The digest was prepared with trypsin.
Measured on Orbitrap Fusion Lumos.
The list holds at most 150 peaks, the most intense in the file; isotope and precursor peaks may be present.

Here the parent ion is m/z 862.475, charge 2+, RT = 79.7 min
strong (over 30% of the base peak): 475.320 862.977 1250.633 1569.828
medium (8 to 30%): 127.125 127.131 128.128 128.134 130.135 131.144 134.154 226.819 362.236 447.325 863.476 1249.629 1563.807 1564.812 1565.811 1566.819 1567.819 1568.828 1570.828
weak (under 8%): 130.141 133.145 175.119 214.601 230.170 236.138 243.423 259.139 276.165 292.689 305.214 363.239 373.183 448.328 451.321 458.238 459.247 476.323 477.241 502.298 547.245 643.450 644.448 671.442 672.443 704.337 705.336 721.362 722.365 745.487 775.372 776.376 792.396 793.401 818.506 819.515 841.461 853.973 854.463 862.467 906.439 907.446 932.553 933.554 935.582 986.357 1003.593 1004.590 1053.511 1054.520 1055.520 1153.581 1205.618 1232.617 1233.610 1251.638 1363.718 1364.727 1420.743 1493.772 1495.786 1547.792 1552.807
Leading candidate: [TMTpro]-GIPVFNAPFSNTR (confidence 0.99)
PTMs: a TMTpro tag on the N-terminus; Formula: C73[13C]7H123N19[15N]2O21; Cleavages seen: 9 of 12; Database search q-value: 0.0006; Observed mass: 1722.935 Da; Stretches of unproven order: P3-V4, P8-F9, S10-N11
Fragment ions:
475.320 → b2
362.236 → b1
131.144 → tag reporter
1249.629 → y11
128.128 → tag reporter
127.131 → tag reporter
127.125 → tag reporter
447.325 → a2
130.135 → tag reporter
128.134 → tag reporter
134.154 → tag reporter
721.362 → y6
476.323 → b2 iso1
130.141 → tag reporter
671.442 → b4
363.239 → b1 iso1
448.328 → a2 iso1
722.365 → y6 iso1
175.119 → y1
1053.511 → y9
672.443 → b4 iso1
792.396 → y7
704.337 → y6-NH3
1003.593 → b7
1232.617 → y11-NH3
1233.610 → y11-NH3 iso1
818.506 → b5
793.401 → y7 iso1
932.553 → b6
906.439 → y8
305.214 → tag ion
133.145 → tag reporter
775.372 → y7-NH3
373.183 → y3-NH3
477.241 → y4
458.238 → int(PVFN)
819.515 → b5 iso1
776.376 → y7-NH3 iso1
643.450 → a4
644.448 → a4 iso1
259.139 → y2-NH3
276.165 → y2